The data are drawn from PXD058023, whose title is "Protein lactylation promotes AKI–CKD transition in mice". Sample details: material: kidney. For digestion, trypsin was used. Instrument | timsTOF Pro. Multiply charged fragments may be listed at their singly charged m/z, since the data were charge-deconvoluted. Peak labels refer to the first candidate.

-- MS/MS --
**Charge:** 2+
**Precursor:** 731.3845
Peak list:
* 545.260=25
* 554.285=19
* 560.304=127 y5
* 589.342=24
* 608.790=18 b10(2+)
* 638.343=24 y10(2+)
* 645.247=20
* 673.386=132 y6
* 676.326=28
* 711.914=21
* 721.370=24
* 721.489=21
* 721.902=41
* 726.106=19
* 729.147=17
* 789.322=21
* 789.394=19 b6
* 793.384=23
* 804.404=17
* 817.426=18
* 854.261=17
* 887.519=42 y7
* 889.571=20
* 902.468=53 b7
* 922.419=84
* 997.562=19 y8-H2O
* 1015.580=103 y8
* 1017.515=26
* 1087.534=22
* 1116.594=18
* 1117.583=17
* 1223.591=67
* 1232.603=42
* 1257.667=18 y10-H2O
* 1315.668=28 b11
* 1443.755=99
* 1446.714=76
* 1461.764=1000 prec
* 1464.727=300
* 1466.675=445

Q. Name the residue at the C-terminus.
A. Lysine (K)

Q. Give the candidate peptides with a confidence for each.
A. VSEMQK[+86.0368]LDAQVK - very likely